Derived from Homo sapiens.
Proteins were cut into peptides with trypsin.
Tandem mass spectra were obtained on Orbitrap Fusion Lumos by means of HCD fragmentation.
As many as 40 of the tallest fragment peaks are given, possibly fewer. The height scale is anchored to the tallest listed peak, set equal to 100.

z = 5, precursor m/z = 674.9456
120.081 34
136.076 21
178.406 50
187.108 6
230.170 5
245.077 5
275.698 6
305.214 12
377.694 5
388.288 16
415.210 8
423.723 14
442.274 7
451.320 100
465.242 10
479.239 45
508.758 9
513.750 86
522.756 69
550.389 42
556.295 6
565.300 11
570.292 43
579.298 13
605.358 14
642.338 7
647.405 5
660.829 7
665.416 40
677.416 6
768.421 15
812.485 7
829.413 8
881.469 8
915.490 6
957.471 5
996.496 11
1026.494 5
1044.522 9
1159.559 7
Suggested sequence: [TMTpro]-HDGTGGQSIYGDK[TMTpro]FEDENFDVK[TMTpro]
Probability correct: 0.99
Alternative assignments: n/a
Modifications: a TMTpro tag on the N-terminus, a TMTpro tag on K13 and a TMTpro tag on K22 | Elemental formula: C130[13C]21H227N31[15N]6O49 | Monoisotopic mass: 3369.6935 Da | Explained intensity: 78% | Backbone bonds with an ion: 11 of 21 | From protein: E3 SUMO-protein ligase RanBP2 (RANBP2, P49792) | Protein's organism: Homo sapiens | Measured neutral mass: 3369.692 Da
Ion assignments:
m/z 451.32: y1
m/z 513.75: b8-18(2+)
m/z 522.76: b8(2+)
m/z 479.24: b7(2+)
m/z 570.29: b9-18(2+)
m/z 550.39: y2
m/z 665.42: y3
m/z 120.08: F immonium
m/z 136.08: Y immonium
m/z 768.42: int YGDK[TMTpro]
m/z 605.36: int GDK[TMTpro]
m/z 579.30: b9(2+)
m/z 305.21: tag ion
m/z 829.41: b6
m/z 415.21: b6(2+)
m/z 812.49: y4
m/z 642.34: b13(3+)
m/z 442.27: b1
m/z 660.83: b10(2+)
m/z 275.70: y2(2+)
m/z 647.41: y3-18
m/z 957.47: b7
m/z 245.08: int ED
m/z 377.69: b5-18(2+)
m/z 1026.49: b8-18